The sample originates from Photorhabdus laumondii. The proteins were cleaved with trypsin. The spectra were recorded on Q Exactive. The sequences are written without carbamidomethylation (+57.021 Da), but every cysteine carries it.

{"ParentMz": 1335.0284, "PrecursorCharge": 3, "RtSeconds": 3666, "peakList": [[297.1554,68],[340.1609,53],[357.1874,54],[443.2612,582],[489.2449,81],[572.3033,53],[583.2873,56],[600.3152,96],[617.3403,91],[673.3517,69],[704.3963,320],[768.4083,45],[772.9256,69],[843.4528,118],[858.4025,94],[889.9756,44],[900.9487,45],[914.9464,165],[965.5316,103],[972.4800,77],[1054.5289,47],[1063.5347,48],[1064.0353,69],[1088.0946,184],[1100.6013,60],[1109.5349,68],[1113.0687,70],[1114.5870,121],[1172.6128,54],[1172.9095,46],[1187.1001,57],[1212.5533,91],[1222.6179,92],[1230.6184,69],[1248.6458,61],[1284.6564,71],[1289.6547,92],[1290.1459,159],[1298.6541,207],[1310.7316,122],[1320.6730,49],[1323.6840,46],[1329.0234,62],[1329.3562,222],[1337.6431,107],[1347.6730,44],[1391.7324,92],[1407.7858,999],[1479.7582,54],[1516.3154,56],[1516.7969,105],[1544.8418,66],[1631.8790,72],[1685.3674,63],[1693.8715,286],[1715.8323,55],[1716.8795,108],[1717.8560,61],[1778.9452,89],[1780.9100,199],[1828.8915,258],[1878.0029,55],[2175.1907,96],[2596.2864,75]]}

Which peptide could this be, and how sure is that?
LFNNKPEEHLDYTNIPTVVFSHPPIGTVGLTEPQAK (very high, 99%)

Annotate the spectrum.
{"y4": 443.2612, "y5": 572.3033, "y6": 673.3517, "y11": 1100.6013, "y13": 1310.7316, "y14": 1407.7858, "y14++": 704.3963, "y15": 1544.8418, "y15++": 772.9256, "y16": 1631.8790, "y17": 1778.9452, "y17++": 889.9756, "y18": 1878.0029, "y21": 2175.1907, "y21++": 1088.0946, "y28++": 1516.3154, "y31++": 1693.8715, "b4": 489.2449, "b5": 617.3403, "b8": 972.4800, "b9": 1109.5349, "b10": 1222.6179, "b11": 1337.6431, "b14++": 858.4025, "b15": 1828.8915, "b15++": 914.9464, "b18++": 1063.5347, "b19++": 1113.0687, "b22": 2596.2864, "b22++": 1298.6541, "b32++": 1780.9100, "y31-NH3++": 1685.3674, "b3-H2O": 357.1874, "b5-NH3": 600.3152, "b18-H2O++": 1054.5289, "b22-H2O++": 1289.6547, "b22-NH3++": 1290.1459, "prec-H2O+++": 1329.0234, "prec-NH3+++": 1329.3562, "internal-PQA": 297.1554, "b18++ M+1": 1064.0353, "y28++ M+1": 1516.7969}

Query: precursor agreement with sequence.
The mass error is +2.7 ppm, as the calculated m/z is 1335.0248.

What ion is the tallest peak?
At m/z 1407.7858 the ion is y14, which denotes the last 14 residues (PPIGTVGLTEPQAK), charge 1+.